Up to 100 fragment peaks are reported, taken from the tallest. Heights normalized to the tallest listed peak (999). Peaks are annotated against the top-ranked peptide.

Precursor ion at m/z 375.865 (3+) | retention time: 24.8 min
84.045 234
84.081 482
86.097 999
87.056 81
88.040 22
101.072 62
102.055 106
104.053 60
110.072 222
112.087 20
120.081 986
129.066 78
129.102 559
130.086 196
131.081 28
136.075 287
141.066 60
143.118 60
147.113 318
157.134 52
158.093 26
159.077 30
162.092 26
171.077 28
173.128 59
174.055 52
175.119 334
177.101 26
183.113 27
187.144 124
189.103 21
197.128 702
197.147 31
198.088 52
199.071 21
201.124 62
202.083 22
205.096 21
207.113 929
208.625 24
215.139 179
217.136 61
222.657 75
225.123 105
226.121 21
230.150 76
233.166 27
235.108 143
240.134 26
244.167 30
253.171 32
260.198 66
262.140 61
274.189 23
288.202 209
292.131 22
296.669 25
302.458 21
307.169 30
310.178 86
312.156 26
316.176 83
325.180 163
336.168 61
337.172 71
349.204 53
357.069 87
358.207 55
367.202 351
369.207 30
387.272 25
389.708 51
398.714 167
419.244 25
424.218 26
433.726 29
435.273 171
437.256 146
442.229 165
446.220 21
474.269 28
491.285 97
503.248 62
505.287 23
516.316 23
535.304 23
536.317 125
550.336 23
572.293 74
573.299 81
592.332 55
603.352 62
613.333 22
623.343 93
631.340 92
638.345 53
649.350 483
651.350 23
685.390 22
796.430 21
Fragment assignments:
  147.113 y1
  262.140 y2
  491.285 y4
  592.332 y5
  296.669 y5 2+
  649.350 y6
  325.180 y6 2+
  796.430 y7
  398.714 y7 2+
  442.229 y8 2+
  129.102 y1-H2O
  130.086 y1-NH3
  631.340 y6-H2O
  316.176 y6-H2O 2+
  389.708 y7-H2O 2+
  225.123 b2-H2O
  312.156 b3-H2O
  424.218 b8-NH3 2+
  102.055 a1
  215.139 a2
  292.131 internal SFG
  84.045 E-H2O immonium
  84.081 K-NH3 immonium
  86.097 L/I immonium
  88.040 D immonium
  120.081 F immonium
Peptide: ELSFGTTKDK
Confidence in the match: confident, 99%
Mods: none
Formula: C49H80N12O18
Calculated mass: 1124.5714 Da
Matched intensity: 47%
Backbone bonds with an ion: 7 of 9
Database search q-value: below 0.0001
From protein: T-complex protein 1 subunit epsilon (100115898, A0A7M7G6V9)
Position in protein: 362-371
Observed mass: 1124.573 Da
Order not fixed by the main ion series: E1-L2, T7-K8

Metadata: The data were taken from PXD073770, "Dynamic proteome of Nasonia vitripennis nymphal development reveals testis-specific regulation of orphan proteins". Sample from Nasonia vitripennis. The protein sample was treated with trypsin for digestion. Note that the instrument was Q Exactive HF.